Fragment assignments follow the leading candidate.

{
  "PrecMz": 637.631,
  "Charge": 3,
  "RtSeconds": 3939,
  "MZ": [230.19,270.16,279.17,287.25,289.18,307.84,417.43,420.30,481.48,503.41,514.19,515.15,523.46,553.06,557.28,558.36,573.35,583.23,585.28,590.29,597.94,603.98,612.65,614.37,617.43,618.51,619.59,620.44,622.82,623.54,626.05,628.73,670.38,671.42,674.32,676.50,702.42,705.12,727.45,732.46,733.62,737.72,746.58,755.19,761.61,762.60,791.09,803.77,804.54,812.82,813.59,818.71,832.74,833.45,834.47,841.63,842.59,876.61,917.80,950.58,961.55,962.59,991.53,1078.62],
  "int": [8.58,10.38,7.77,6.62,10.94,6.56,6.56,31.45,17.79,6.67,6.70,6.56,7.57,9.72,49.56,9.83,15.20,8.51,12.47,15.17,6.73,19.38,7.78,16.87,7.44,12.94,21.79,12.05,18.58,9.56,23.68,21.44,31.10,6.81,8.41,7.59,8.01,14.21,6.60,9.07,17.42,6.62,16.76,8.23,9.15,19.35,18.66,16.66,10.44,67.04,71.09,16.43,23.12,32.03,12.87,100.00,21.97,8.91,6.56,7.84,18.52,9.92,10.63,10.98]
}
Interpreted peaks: 812.82: y15^2+, 557.28: y5, 833.45: y7, 420.30: y4, 670.38: y6, 762.60: y14^2+, 961.55: y9, 481.48: y9^2+, 746.58: b13^2+, 590.29: y11^2+, 705.12: y13^2+, 834.47: y7 isotope, 585.28: y16^3+, 1078.62: b10, 289.18: y3, 270.16: b2-NH3, 962.59: y9 isotope, 558.36: y5 isotope, 732.46: b6, 950.58: b8, 279.17: y5^2+, 617.43: b5, 671.42: y6 isotope, 503.41: b4, 287.25: b2, 417.43: y7^2+
Top candidate: [+57.0215]-TKTDNDAFGAYLHMGGR
Match probability: 0.50
Alternative assignments: TK[+57.0215]TDNDAFGAYLHMGGR (0.25)
Localization is not certain.
Precursor neutral mass: 1909.871 Da

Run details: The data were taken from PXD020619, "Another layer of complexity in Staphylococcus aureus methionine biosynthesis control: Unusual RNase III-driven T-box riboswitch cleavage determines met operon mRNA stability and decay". Organism: Staphylococcus aureus subsp. aureus str. Newman. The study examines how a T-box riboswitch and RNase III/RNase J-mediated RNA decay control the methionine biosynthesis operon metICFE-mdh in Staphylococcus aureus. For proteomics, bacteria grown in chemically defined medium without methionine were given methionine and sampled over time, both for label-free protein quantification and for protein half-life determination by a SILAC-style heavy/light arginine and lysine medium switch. Conditions of this sample: strain: Newman; material: cells; medium: chemically defined medium without methionine; treatment: methionine addition after methionine deprivation; dose: 10 mM methionine; time: 240 min after methionine addition; method: Orbitrap Elite, label-free. The peptides come from proteins digested with trypsin. The peptide ions were fragmented by CID. Fragment m/z values are accurate only to about 0.5.